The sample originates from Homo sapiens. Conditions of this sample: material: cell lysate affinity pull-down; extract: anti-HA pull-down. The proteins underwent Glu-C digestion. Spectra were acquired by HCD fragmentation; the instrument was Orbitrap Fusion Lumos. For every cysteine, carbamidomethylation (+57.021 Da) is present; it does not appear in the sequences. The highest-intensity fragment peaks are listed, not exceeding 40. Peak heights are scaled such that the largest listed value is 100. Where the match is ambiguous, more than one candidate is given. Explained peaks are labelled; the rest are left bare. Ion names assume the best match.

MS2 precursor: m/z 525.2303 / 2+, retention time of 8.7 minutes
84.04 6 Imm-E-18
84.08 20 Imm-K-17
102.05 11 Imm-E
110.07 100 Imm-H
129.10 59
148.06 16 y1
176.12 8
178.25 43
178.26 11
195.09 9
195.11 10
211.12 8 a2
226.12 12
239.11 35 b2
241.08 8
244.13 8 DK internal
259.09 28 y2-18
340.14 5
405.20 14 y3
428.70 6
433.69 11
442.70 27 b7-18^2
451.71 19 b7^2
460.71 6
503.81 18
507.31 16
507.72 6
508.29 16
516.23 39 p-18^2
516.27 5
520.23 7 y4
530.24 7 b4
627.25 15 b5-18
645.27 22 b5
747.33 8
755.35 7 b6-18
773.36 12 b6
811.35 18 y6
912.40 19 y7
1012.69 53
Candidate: HTYQDKEE
Posterior probability: 0.99
Competing matches: n/a
PTMs: none
Chemical formula: C44H64N12O18
Precursor mass error: -0.1 ppm
Intensity explained: 59%
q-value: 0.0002
Source protein: Transmembrane 9 superfamily member 3 (TM9SF3, Q9HD45)
Measured neutral mass: 1048.446 Da
Residues whose order the peaks leave open: Y3-Q4